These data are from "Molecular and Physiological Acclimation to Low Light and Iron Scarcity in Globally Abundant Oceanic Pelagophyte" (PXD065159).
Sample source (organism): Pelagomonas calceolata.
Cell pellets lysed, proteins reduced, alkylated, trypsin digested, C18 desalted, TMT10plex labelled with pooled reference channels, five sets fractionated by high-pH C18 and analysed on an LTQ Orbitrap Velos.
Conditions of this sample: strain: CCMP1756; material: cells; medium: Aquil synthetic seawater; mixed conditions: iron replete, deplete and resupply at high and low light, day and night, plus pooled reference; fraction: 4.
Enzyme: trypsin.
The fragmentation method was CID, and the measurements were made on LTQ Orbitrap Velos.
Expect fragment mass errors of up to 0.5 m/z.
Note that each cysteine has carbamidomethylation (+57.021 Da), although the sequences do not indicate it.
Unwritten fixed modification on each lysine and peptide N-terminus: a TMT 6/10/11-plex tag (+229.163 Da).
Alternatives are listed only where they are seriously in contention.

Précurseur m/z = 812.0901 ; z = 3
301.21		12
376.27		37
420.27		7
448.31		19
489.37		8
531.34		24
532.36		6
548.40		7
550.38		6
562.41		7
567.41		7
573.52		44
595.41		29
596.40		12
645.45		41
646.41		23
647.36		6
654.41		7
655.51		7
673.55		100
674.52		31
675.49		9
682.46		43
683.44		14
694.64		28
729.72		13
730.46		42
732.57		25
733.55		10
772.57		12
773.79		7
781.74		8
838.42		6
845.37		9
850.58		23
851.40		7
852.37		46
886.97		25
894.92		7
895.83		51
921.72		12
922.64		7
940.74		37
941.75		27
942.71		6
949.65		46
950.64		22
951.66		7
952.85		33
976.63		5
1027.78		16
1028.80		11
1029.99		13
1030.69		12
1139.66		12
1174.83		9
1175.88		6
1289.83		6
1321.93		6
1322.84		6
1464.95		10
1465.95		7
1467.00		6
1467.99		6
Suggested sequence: VSDDRVEDLEAMLSPGDK
Certainty: 99%
Mods: only the fixed ones
Molecular formula: C97[13C]8H174N24[15N]2O37S
Theoretical neutral mass: 2433.2463 Da
Intensity explained: 34%
Protein match: S1 motif domain-containing protein (PCAL00307_LOCUS4594, A0A7S3ZNT6)
Neutral mass: 2433.248 Da
Residues the ladder does not order: V1-D3, D4-D8, L9-E10, M12-L13, G16-D17
Fragment matches:
b14(2+)	895.83
b13(2+)	852.37
b8(2+)	573.52
y4	645.45
y1	376.27
y15(2+)	952.85
b10(2+)	694.64
y5	732.57
b3	531.34
b17(2+)	1029.99
a1	301.21
y5+i	733.55
y3	548.40
y10	1289.83
b3+i	532.36
y7	976.63